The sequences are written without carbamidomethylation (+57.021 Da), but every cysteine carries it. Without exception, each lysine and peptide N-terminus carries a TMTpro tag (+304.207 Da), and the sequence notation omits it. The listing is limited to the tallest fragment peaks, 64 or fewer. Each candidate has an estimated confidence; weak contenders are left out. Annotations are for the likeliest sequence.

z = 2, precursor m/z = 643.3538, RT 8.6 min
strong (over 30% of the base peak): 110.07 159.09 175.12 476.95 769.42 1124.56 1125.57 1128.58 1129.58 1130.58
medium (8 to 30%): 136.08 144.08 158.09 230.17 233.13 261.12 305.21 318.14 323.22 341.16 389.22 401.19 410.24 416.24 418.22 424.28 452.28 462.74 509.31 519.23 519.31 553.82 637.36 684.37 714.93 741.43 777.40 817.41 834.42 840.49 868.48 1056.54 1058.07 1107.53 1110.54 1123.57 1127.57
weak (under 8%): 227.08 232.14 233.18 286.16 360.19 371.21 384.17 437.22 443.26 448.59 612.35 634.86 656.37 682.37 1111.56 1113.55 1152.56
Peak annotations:
  175.12 y1
  232.14 y2
  418.22 y3
  777.40 y6
  834.42 y7
  452.28 b1
  509.31 b2
  769.42 b4
  868.48 b5
  158.09 y1-NH3
  401.19 y3-NH3
  424.28 a1
  741.43 a4
  840.49 a5
  318.14 internal-GPY
  360.19 internal-PYV
  136.08 Imm-Y
  159.09 Imm-W
  305.21 cleaved tag
ID: FGPYVWGR [99%]
Molecular formula: C57[13C]7H89N13[15N]2O13
Explained intensity: 31%
Bonds covered: 6 of 7
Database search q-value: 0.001
From protein: Aminopeptidase B (RNPEP, Q9H4A4)
Protein positions: 278-285
Taxon: Homo sapiens
Measured neutral mass: 1284.693 Da
Cleavage: one end was not made by the enzyme
Order not fixed by the main ion series: P3-Y4

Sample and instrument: Sample source (organism): Homo sapiens. Experimental condition: run type: fraction series; material: spinal cord tissue; extract: high-pH reversed-phase peptide fraction; fraction: 25. The proteins had been digested by trypsin. How were the spectra acquired? On Orbitrap Astral, using HCD.